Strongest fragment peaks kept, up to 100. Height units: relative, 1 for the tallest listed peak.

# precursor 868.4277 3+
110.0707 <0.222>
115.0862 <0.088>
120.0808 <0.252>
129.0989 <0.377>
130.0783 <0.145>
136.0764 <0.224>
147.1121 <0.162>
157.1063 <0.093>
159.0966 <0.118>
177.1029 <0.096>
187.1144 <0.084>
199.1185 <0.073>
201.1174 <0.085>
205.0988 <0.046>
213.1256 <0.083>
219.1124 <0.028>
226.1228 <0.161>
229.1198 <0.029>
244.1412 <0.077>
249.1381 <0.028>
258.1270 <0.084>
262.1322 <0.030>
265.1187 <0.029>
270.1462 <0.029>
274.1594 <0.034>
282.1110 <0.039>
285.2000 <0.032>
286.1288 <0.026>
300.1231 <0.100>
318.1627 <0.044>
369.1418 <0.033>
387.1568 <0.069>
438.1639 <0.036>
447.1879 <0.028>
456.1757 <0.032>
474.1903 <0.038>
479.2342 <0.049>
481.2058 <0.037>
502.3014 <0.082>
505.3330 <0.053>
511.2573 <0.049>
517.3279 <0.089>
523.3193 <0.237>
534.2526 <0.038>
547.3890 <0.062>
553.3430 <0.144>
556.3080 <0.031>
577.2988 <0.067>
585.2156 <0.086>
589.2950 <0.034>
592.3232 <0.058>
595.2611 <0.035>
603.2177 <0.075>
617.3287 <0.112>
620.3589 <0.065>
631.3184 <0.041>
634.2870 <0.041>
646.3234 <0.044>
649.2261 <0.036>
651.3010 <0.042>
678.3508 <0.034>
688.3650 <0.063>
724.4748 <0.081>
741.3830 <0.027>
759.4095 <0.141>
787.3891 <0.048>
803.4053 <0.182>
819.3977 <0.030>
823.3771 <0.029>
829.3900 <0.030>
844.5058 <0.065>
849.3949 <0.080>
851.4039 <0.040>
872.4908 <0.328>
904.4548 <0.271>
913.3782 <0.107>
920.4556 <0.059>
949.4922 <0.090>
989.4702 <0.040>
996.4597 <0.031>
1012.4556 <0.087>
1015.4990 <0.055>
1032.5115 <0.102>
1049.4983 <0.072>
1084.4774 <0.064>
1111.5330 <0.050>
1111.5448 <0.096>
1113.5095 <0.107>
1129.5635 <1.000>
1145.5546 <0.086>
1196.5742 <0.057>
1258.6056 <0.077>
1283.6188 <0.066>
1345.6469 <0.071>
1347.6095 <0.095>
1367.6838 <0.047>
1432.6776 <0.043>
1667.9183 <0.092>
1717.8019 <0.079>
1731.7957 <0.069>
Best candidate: LKEW(+31.99)VAIPSDSSEPQTWDEVVR
Match confidence: 0.85
Calculated mass: 2602.2551 Da | Precursor mass error: +2.4 ppm | Explained intensity: 32% | Backbone bonds with an ion: 12 of 21 | Neutral mass: 2602.261 Da
Fragment annotation:
- y4, 502.3014
- y5 +D, 617.3287
- y6 +W, 803.4053
- y7 +T, 904.4548
- y8 +Q, 1032.5115
- y9 +P, 1129.5635
- y10 +E, 1258.6056
- y12 +SS, 1432.6776
- y15 +PSD, 1731.7957
- b4, 589.2950
- b5 +V, 688.3650
- b6 +A, 759.4095
- b7 +I, 872.4908
- b12, 1345.6469
- y8-17, 1015.4990
- y9-18, 1111.5448
- b6-18, 741.3830
- b10-18^2, 577.2988
- internal EW(+31.99)V, 447.1879

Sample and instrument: The sample was prepared from Acipenser baerii. Experimental condition: material: seminal plasma; treatment: LH-RH injection. Cleaved with trypsin. Mass spectrometer: Orbitrap Exploris 480.